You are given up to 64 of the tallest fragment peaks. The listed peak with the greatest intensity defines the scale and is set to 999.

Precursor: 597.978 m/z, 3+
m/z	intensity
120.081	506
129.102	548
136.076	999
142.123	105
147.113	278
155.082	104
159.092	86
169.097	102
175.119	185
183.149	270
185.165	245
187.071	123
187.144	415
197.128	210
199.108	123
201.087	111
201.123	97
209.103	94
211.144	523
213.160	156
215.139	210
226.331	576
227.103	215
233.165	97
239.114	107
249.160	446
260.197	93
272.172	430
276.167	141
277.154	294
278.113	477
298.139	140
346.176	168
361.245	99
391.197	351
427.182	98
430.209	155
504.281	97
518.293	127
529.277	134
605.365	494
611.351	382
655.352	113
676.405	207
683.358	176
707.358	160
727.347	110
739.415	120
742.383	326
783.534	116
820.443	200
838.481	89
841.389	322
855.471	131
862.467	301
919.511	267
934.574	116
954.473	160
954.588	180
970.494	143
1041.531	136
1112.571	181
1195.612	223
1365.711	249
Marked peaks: 120.081 = imm(F), 129.102 = y1-H2O, 136.076 = imm(Y), 147.113 = y1, 260.197 = y2, 278.113 = b2, 298.139 = internal PEA, 346.176 = internal PFT, 361.245 = y3, 391.197 = b3, 427.182 = internal PEAE, 504.281 = b4, 605.365 = y5, 676.405 = y6, 862.467 = y8
Potential peptides: {"YNILPEAEGEAPFTLK": "99%"}
Modifications: none
Calculated monoisotopic mass: 1790.9091 Da
Matched intensity: 33%
Precursor neutral mass: 1790.912 Da
Order not shown by the fragments: Y1-N2, P5-E8, G9-E10, P12-F13

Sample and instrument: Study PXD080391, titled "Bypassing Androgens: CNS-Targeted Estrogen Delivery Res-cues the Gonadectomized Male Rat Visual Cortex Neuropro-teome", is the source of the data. Organism(s): Rattus norvegicus. The study asks how androgen deprivation by orchiectomy changes the visual cortex proteome of male Brown Norway rats. It also tests whether brain-targeted estradiol delivery from DHED prodrug eye drops reverses these changes. The discovery comparison is intact (naive) versus orchiectomized rats, n=5 each; a second set compares orchiectomized rats given DHED or vehicle eye drops for 21 days. Sample conditions: strain: Brown Norway; material: visual cortex; treatment: orchiectomy. Cleaved with trypsin. Mass spectrometer: Orbitrap Exploris 480.